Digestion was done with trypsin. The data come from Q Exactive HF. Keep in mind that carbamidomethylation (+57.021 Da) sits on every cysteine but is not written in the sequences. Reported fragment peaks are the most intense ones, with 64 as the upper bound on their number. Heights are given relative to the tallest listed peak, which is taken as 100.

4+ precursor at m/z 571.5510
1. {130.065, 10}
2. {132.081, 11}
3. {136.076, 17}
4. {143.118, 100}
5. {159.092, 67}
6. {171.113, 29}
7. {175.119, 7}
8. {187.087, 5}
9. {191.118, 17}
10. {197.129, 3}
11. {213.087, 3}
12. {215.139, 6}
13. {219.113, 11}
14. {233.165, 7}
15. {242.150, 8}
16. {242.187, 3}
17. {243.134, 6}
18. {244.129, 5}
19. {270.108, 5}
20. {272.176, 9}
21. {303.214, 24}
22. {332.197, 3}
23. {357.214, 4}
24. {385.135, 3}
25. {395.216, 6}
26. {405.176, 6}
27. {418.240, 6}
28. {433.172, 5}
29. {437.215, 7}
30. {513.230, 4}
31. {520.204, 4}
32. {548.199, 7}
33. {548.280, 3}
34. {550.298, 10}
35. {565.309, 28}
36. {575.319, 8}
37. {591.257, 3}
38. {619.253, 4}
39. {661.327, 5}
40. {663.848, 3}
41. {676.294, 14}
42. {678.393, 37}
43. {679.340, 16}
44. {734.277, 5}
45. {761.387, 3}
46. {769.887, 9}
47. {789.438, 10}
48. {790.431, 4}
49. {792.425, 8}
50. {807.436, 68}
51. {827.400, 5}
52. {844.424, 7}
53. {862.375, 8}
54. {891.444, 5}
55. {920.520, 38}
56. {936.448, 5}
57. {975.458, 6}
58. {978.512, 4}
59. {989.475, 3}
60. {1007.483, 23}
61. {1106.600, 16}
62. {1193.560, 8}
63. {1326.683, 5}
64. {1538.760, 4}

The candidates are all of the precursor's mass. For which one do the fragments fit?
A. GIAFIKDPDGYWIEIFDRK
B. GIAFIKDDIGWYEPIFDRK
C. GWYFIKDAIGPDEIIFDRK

Option A, GIAFIKDPDGYWIEIFDRK.

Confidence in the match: 99%
Ions assigned: imm. Y 136.076; a2 143.118; imm. W 159.092; b2 171.113; int. AF-CO 191.118; int. DP 213.087; int. IE-CO 215.139; int. AF 219.113; b3 242.150; int. IK 242.187; int. IE 243.134; int. KD 244.129; int. PDG 270.108; y2 303.214; int. IAF 332.197; int. IKD 357.214; int. DPDG 385.135; y6-H2O++ 395.216; y3 418.240; int. PDGY 433.172; y4-NH3 548.280; y4 565.309; int. PDGYW 619.253; y10++ 663.848; y5 678.393; y12++ 769.887; y6 807.436; y13++ 827.400; y14++ 891.444; y7 920.520; y8 1106.600; y10 1326.683; y12 1538.760